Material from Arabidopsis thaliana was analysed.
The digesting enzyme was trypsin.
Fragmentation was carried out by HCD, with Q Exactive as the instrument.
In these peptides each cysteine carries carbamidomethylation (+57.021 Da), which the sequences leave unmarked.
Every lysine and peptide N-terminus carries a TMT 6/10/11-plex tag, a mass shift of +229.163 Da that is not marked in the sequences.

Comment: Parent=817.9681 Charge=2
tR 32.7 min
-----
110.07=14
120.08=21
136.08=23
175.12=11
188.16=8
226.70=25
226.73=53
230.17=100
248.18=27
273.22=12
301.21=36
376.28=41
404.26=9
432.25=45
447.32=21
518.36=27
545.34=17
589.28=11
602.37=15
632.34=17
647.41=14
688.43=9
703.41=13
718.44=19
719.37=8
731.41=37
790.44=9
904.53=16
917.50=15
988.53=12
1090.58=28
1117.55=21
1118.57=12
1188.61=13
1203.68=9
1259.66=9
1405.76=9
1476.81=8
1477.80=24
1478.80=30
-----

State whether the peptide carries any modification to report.
No modifications to list.

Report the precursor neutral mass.
1633.922 Da, which is the difference m/z − 1.00728 multiplied by 2.

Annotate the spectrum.
376.28 y1, 447.32 y2, 518.36 y3, 647.41 y4, 718.44 y5, 904.53 y6, 1090.58 y8, 1203.68 y9, 301.21 b1, 432.25 b2, 545.34 b3, 602.37 b4, 731.41 b5, 917.50 b6, 988.53 b7, 1117.55 b8, 1188.61 b9, 1259.66 b10, 273.22 a1, 404.26 a2, 703.41 a5, 230.17 whole tag, 1118.57 b8 isotope

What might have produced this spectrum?
#1 AMLGEWAEAAK (prob. 0.99)